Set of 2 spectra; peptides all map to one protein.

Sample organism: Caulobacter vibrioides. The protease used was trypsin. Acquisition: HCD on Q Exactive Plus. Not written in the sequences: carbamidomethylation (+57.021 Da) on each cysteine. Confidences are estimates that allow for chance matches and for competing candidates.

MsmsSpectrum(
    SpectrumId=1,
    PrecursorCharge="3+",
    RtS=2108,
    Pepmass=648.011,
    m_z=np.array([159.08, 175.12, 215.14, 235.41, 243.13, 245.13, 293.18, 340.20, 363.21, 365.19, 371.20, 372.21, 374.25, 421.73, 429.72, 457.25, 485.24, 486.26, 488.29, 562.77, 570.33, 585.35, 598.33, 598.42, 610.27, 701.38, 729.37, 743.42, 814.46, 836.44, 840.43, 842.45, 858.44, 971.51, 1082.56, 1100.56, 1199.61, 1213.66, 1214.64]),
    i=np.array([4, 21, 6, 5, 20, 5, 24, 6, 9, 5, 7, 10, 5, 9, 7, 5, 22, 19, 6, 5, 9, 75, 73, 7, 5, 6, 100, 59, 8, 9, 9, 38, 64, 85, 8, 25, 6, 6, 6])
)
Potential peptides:
  RVDNLMIELDGTPNKAR	99%
Peak identities: 159.08 internal GT; 175.12 y1+; 215.14 internal IE-CO; 243.13 internal IE; 245.13 internal LM; 293.18 y5++; 340.20 internal PNK; 363.21 y7-H2O++; 365.19 b6++; 371.20 b3+; 372.21 y7++; 374.25 y3+; 421.73 b7++; 429.72 y8++; 457.25 a4+; 485.24 b4+; 486.26 b8++; 488.29 y4+; 570.33 a5+; 585.35 y5+; 598.33 b5+; 729.37 b6+; 743.42 y7+; 814.46 a7+; 840.43 y8-H2O+; 842.45 b7+; 858.44 y8+; 971.51 b8+; 1082.56 y10-H2O+; 1100.56 y10+; 1199.61 b10+; 1213.66 y11+

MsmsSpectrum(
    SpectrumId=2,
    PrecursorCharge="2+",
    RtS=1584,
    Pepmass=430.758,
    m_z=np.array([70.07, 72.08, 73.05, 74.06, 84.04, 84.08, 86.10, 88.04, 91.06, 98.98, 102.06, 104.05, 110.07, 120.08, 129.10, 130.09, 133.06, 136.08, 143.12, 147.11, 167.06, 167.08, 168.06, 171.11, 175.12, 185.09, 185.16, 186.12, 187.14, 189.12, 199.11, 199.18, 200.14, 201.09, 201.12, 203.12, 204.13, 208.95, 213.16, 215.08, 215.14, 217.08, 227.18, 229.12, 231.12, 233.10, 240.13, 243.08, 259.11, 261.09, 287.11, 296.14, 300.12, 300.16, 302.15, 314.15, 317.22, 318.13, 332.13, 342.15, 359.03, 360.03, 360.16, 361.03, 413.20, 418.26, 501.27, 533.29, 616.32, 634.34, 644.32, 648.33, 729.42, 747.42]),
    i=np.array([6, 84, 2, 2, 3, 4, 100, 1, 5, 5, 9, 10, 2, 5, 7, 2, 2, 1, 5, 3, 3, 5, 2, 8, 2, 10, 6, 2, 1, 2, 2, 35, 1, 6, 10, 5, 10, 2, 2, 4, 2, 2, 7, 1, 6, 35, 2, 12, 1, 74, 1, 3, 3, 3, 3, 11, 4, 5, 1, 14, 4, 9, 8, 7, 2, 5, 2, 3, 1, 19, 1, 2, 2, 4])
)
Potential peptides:
  LLTDTLGK	99%
Peak identities: 74.06 immonium T; 84.08 immonium K-NH3; 86.10 immonium L/I; 88.04 immonium D; 129.10 y1-H2O+; 130.09 y1-NH3+; 147.11 y1+; 186.12 y2-H2O+; 199.18 a2+; 201.12 y4-NH3++; 204.13 y2+; 227.18 b2+; 300.12 internal TDT-H2O; 317.22 y3+; 318.13 internal TDT; 418.26 y4+; 533.29 y5+; 616.32 y6-H2O+; 634.34 y6+; 729.42 y7-H2O+; 747.42 y7+

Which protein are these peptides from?
Enolase (eno, B8GW68).

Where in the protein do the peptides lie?
RVDNLMIELDGTPNKAR (89-105), LLTDTLGK (298-305).

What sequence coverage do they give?
Out of 426 residues, 25; that is 6%.